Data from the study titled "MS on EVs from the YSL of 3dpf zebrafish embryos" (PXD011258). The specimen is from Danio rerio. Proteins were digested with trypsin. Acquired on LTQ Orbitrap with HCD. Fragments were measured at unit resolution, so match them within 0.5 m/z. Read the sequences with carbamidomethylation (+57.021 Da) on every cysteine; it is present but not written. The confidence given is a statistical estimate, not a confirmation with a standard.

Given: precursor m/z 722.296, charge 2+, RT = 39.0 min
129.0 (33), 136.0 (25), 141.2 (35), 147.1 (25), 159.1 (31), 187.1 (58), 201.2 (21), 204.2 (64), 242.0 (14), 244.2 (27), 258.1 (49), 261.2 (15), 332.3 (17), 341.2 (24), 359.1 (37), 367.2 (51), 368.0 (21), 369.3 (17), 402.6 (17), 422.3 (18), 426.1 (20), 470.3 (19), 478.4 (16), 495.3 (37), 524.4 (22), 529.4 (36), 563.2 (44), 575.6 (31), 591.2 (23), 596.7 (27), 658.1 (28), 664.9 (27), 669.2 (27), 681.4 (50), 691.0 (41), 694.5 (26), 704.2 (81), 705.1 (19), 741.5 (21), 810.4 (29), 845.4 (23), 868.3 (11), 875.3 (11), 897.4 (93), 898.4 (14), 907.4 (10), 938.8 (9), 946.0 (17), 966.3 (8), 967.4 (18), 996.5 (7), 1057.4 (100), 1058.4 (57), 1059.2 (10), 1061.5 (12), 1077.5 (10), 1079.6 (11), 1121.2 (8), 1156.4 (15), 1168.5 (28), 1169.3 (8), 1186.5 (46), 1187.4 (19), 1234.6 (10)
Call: ADAECSEWQYGK (prob. 0.99)
Modified residues: only the fixed ones
Elemental formula: C61H86N16O23S
Explained intensity: 50%
Cleavages seen: 10 of 11
Species: Danio rerio
Neutral mass: 1442.577 Da
Stretches of unproven order: A1-D2
Peak labels: y1 = 147.1; y2 = 204.2; y3 = 367.2; y4 = 495.3; y5 = 681.4; y6 = 810.4; y7 = 897.4; y8 = 1057.4; y8^2 = 529.4; y9 = 1186.5; b2 = 187.1; b3 = 258.1; b9 = 1077.5; y1-H2O = 129.0; y9-H2O = 1168.5; b4-H2O = 369.3; a4 = 359.1; Imm-Y = 136.0; y7+i = 898.4; y8+i = 1058.4; y9-H2O+i = 1169.3; y9+i = 1187.4